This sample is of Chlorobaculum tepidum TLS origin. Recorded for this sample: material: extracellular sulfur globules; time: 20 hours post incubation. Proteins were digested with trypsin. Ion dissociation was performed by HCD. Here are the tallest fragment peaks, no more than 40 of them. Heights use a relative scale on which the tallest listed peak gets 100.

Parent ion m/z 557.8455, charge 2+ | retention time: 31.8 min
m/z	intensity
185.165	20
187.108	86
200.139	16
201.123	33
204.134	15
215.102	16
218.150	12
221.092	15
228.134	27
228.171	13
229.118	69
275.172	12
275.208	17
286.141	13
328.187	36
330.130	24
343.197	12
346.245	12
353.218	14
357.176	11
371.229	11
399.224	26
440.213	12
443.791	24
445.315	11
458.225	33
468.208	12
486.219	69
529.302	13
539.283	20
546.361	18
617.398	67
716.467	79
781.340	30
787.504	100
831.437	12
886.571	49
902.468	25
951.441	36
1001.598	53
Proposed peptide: IDVAVATVAKK
Confidence in the match: 99%
Modifications: none
Chemical formula: C50H91N13O15
Theoretical neutral mass: 1113.6758 Da
Precursor mass error: +0.6 ppm
Share of listed intensity explained: 64%
Backbone bonds with an ion: 9 of 10
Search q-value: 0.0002
Source protein: Outer membrane protein OmpH (ompH, Q8KFR8)
Position in protein: 141-151
Organism: Chlorobaculum tepidum
Neutral mass: 1113.676 Da
Order not shown by the fragments: none
Peak assignments: 275.208 -> y2 | 346.245 -> y3 | 445.315 -> y4 | 546.361 -> y5 | 617.398 -> y6 | 716.467 -> y7 | 787.504 -> y8 | 886.571 -> y9 | 443.791 -> y9(2+) | 1001.598 -> y10 | 229.118 -> b2 | 328.187 -> b3 | 399.224 -> b4 | 201.123 -> a2 | 371.229 -> a4 | 187.108 -> DV-CO internal | 200.139 -> AK internal | 215.102 -> DV internal | 286.141 -> DVA internal | 343.197 -> AVAT internal